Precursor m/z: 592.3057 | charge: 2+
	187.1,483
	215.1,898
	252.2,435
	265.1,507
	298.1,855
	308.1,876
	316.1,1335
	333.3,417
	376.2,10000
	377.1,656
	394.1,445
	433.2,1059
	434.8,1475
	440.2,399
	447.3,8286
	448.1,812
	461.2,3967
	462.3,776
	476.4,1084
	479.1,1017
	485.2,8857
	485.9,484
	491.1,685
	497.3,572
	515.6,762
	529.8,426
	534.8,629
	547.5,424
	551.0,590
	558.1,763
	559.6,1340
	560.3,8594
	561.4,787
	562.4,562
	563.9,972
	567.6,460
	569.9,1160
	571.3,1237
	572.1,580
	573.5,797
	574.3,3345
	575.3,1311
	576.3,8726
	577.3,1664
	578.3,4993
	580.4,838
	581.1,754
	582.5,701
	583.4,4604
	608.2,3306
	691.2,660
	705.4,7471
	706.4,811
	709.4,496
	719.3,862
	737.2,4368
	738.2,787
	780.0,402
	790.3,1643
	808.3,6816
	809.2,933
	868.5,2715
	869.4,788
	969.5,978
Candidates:
1. DVTYEEAK[+229.1629] (near certain)
Modifications: a TMT 6/10/11-plex tag on K8
Molecular formula: C49[13C]4H83N10[15N]O19
Monoisotopic mass: 1182.5971 Da
Mass error: -0.2 ppm
Share of listed intensity explained: 68%
Bond coverage: 7 of 7
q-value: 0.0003
Protein's organism: Homo sapiens
Stretches of unproven order: none
Fragment assignments:
y1	376.2
y2	447.3
y3	576.3
y4	705.4
y5	868.5
y5++	434.8
y6	969.5
y6++	485.2
y7++	534.8
b2	215.1
b3	316.1
b4	479.1
b5	608.2
b6	737.2
b7	808.3
b3-H2O	298.1
b4-H2O	461.2
b6-H2O	719.3
b7-H2O	790.3
a2	187.1
precursor-H2O++	583.4
y1 iso1	377.1
y2 iso1	448.1
b4-H2O iso1	462.3
y3 iso1	577.3
y4 iso1	706.4
b6 iso1	738.2
b7 iso1	809.2
y5 iso1	869.4

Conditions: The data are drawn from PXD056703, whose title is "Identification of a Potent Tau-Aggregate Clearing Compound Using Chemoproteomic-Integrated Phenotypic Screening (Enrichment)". Sample from Homo sapiens. Recorded for this sample: strain: SH-SY5Y; material: cell lysate; extract: streptavidin enrichment of probe-labelled proteins. The proteins were cleaved with trypsin. Data were collected with CID fragmentation on Orbitrap Fusion Lumos. Fragment tolerance: 0.5 m/z.